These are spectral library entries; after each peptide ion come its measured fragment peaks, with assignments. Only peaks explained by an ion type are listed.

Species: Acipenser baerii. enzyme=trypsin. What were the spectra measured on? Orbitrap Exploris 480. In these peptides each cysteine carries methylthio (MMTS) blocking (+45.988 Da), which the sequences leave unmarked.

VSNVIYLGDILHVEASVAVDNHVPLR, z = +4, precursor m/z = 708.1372
```text
"110.0710","321" "H immonium"
"136.0754","446" "Y immonium"
"159.1100","146" "a2+"
"169.0988","182" "b2-H2O+"
"175.1189","142" "y1+"
"202.0821","264" "int SN"
"209.1395","86" "int HV-CO"
"229.1178","435" "int DI"
"237.1345","120" "int HV"
"249.1597","439" "int IY-CO"
"277.1544","242" "int IY"
"283.1429","213" "b3-H2O+"
"286.1388","128" "int LGD"
"300.1545","999" "int VEA"
"301.1494","483" "b3+"
"372.2222","275" "a4+"
"385.2545","610" "y3+"
"400.2184","243" "b4+"
"414.2349","79" "int SNVI"
"449.2018","88" "int YLGD"
"484.3236","237" "y4+"
"621.3824","184" "y5+"
"735.4280","349" "y6+"
"850.4528","421" "y7+"
"905.4844","245" "b17++"
"949.5193","267" "y8+"
"1020.5585","90" "y9+"
"1119.6315","129" "y10+"
"1206.6603","226" "y11+"
"1277.6963","235" "y12+"
"1406.7413","515" "y13+"
"1505.8057","412" "y14+"
"1642.8632","726" "y15+"
"1755.9529","158" "y16+"
"1869.0332","83" "y17+"
"2024.0529","80" "y19-NH3+"
"2041.0793","191" "y19+"
"2154.1633","373" "y20+"
"2317.2290","493" "y21+"
"2430.3184","76" "y22+"
```
Estimated confidence: 0.99

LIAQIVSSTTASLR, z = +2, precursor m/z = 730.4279
```text
"313.1891","232" "int IAQ"
"426.2706","175" "b4+"
"539.3568","45" "b5+"
"547.3181","44" "y5+"
"648.3687","110" "y6+"
"735.3965","189" "y7+"
"822.4302","712" "y8+"
"921.4985","999" "y9+"
"1034.5841","534" "y10+"
"1144.6333","53" "y11-H2O+"
"1145.6210","41" "y11-NH3+"
"1162.6426","175" "y11+"
"1233.6666","510" "y12+"
```
Estimated confidence: 0.99

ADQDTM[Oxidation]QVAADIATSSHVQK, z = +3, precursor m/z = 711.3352
```text
"101.0705","373" "Q immonium"
"110.0710","142" "H immonium"
"130.0846","53" "y1-NH3+"
"147.1107","118" "y1+"
"159.0792","176" "a2+"
"187.0724","231" "b2+"
"244.0918","153" "int DQ"
"315.1299","62" "b3+"
"377.1470","68" "int TM[Oxidation]Q"
"492.1775","112" "int QDTM[Oxidation]"
"531.2050","63" "b5+"
"598.3296","155" "y5+"
"685.3643","322" "y6+"
"768.3980","58" "y7-H2O+"
"786.4108","797" "y7+"
"806.2975","149" "b7+"
"839.4320","116" "y8-H2O+"
"857.4479","999" "y8+"
"887.3624","82" "b8-H2O+"
"905.3655","224" "b8+"
"958.3952","98" "b9-H2O+"
"970.5321","223" "y9+"
"976.4050","54" "b9+"
"1085.5604","318" "y10+"
"1156.5979","379" "y11+"
"1162.4662","130" "b11+"
"1209.6249","66" "y12-H2O+"
"1227.6313","539" "y12+"
"1326.6965","146" "y13+"
"1436.7462","92" "y14-H2O+"
```
Estimated confidence: 0.99

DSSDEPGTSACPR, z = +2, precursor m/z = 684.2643
```text
"185.0560","50" "b2-H2O+"
"203.0658","127" "b2+"
"255.1449","19" "y2-NH3+"
"314.0980","29" "int SDE-H2O"
"332.1096","34" "int SDE"
"387.1151","47" "b4-H2O+"
"405.1266","67" "b4+"
"421.1738","44" "y3+"
"579.2385","72" "y5+"
"737.3082","114" "y7+"
"834.3606","999" "y8+"
```
Estimated confidence: 0.99

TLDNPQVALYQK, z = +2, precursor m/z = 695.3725
```text
"101.0705","140" "Q immonium"
"129.1012","155" "y1-H2O+"
"136.0755","293" "Y immonium"
"147.1109","201" "y1+"
"187.1414","988" "a2+"
"212.1032","47" "int NP"
"215.1388","234" "b2+"
"226.1191","198" "int PQ"
"275.1719","76" "y2+"
"284.1980","50" "int VAL"
"292.1291","87" "int YQ"
"325.1848","86" "int PQV"
"330.1602","187" "b3+"
"438.2335","207" "y3+"
"444.2090","56" "b4+"
"509.3079","65" "int PQVAL"
"551.3162","166" "y4+"
"622.3560","340" "y5+"
"672.3703","86" "int PQVALY"
"721.4294","219" "y6+"
"839.4158","293" "b8+"
"946.5352","999" "y8+"
"1175.6030","280" "y10+"
```
Estimated confidence: 0.99